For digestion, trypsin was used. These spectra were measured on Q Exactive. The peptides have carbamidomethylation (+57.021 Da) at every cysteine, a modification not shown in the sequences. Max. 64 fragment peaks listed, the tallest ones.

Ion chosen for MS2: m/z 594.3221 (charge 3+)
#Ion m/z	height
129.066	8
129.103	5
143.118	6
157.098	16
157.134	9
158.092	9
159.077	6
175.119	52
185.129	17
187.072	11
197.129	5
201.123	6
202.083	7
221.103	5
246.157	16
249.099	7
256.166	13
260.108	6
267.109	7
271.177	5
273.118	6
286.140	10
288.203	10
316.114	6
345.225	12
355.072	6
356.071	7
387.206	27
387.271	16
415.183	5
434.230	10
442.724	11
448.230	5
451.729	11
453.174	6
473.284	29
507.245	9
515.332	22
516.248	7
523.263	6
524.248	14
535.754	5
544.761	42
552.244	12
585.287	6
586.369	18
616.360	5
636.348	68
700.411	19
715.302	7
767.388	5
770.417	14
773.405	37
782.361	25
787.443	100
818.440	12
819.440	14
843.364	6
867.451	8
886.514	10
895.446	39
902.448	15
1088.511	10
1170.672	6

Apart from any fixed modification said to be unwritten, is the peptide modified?
Nope.

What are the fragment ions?
787.443 -> y7, 175.119 -> y1, 895.446 -> b9, 782.361 -> b8, 515.332 -> y4, 700.411 -> y6, 586.369 -> y5, 387.271 -> y3, 770.417 -> y7-NH3, 818.440 -> y15-NH3^2, 886.514 -> y8, 288.203 -> y2, 158.092 -> y1-NH3, 867.451 -> a9, 129.066 -> b2, 202.083 -> SN internal, 260.108 -> b3, 273.118 -> SNA internal, 448.230 -> b9^2, 271.177 -> y2-NH3

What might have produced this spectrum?
1) GAMLTHGNLVSNAQVLR [99%]

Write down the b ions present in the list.
b2, b3, b8 and b9.

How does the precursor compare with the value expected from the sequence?
Taking 594.3211 as the calculated m/z, the error equals +1.7 ppm.

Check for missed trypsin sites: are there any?
Missed cleavages: none.

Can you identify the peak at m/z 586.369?
m/z 586.369: y5, the last 5 residues (AQVLR), charge 1+.